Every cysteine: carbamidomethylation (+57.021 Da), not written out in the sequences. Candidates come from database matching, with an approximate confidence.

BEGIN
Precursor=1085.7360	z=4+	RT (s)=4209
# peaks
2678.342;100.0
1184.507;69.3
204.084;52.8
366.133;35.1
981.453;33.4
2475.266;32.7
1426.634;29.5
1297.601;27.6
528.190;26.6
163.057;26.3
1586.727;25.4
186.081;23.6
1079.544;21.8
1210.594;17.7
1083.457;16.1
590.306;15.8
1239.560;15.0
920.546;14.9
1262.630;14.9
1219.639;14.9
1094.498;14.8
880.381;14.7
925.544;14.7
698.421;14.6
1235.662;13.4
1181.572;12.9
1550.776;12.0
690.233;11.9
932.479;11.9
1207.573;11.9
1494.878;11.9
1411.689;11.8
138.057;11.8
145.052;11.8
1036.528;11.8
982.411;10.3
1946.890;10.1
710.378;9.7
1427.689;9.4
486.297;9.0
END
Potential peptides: {"GLFPAVLNLASNALITTN(HexNAc2Hex9)ATCGEK": "90%"}
Formula: C178H295N31O90S
Calculated mass: 4338.9181 Da
Mass error: -0.7 ppm
Share of listed intensity explained: 43%
Taxon: Mus musculus
Order not shown by the fragments: G1-F3, P4-L7, N8-L9, A10-L14, T17-K24
Peak annotations: 138.057 -> HexNAc fragment, 204.084 -> HexNAc, 366.133 -> HexHexNAc, 528.190 -> Hex2HexNAc, 698.421 -> b7, 880.381 -> y8, 925.544 -> b9, 1079.544 -> y21^2, 1094.498 -> y10, 1494.878 -> b15, 1550.776 -> y15, 2475.266 -> Y0, 2678.342 -> Y1

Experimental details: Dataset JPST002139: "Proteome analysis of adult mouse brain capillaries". Material from Mus musculus was analysed. Recorded for this sample: time: adult. Enzymatic digestion was performed using trypsin. Instrument = TripleTOF 5600.